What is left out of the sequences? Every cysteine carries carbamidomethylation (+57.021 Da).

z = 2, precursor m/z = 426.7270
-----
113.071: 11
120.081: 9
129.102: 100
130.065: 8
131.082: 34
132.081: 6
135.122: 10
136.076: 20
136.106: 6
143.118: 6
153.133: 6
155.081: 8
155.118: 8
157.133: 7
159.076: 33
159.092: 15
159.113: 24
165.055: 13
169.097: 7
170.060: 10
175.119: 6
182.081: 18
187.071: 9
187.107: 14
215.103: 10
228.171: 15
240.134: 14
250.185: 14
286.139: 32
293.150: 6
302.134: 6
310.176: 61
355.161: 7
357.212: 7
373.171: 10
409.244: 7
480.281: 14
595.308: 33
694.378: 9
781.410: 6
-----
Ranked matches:
1. ASVDAVKY [near certain, 99%]
Modified residues: none
Mass error: +0.7 ppm
Intensity explained: 61%
Cleavages seen: 7 of 7
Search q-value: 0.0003
Precursor neutral mass: 851.439 Da
Residues the ladder does not order: none
Matched peaks:
131.082 a2
136.076 immonium Y
159.076 b2
159.113 int. SV-CO
169.097 int. SV-H2O
182.081 y1
187.071 int. DA
187.107 int. SV
215.103 int. VD
228.171 int. VK
240.134 b3-H2O
286.139 int. VDA
293.150 y2-NH3
302.134 int. SVD
310.176 y2
355.161 b4-H2O
373.171 b4
409.244 y3
480.281 y4
595.308 y5
694.378 y6
781.410 y7

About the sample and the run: Sampled organism(s): Mus musculus. Sample details: treatment: pulsed SILAC heavy lysine diet. The proteins underwent trypsin digestion. Fragmented by HCD.